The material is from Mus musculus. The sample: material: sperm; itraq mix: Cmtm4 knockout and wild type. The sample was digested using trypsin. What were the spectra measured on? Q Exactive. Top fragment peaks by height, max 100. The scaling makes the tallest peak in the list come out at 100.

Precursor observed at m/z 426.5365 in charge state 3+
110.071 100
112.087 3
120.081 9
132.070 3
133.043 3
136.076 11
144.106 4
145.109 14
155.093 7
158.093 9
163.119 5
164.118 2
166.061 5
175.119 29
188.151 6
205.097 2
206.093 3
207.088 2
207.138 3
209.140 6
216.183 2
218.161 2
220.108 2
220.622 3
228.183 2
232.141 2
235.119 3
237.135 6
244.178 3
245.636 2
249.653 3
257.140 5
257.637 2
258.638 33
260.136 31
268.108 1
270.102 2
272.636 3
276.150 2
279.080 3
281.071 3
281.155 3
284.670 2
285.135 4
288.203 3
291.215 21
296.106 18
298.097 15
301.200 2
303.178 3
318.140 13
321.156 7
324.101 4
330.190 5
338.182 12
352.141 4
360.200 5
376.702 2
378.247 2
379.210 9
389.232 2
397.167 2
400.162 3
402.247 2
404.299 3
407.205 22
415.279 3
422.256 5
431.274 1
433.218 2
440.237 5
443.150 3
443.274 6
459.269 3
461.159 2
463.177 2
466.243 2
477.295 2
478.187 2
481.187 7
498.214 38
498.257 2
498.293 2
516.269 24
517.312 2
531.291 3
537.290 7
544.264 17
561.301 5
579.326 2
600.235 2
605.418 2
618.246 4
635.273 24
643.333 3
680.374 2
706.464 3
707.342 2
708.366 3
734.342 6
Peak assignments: 175.119 y1 | 338.182 y2 | 498.214 y3 | 635.273 y4 | 318.140 y4^2 | 734.342 y5 | 260.136 b1 | 407.205 b2 | 544.264 b3 | 272.636 b3^2 | 643.333 b4 | 158.093 y1-NH3 | 321.156 y2-NH3 | 481.187 y3-NH3 | 618.246 y4-NH3 | 232.141 a1 | 379.210 a2 | 516.269 a3 | 209.140 internal-HV-CO | 237.135 internal-HV | 257.140 internal-FH-CO | 270.102 internal-HC(+57.02)-CO | 285.135 internal-FH | 296.106 internal-C(+57.02)Y-CO | 298.097 internal-HC(+57.02) | 324.101 internal-C(+57.02)Y | 397.167 internal-VHC(+57.02) | 461.159 internal-HC(+57.02)Y | 110.071 imm. H | 112.087 imm. R-NH3 | 120.081 imm. F | 133.043 imm. C(cam) | 136.076 imm. Y | 145.109 intact tag
Leading candidate: (+144.10)-DFHVHC(+57.02)YR (confidence 99%)
Theoretical neutral mass: 1276.5893 Da; Precursor mass error: -1.3 ppm; Explained intensity: 66%; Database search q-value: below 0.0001; Species: Mus musculus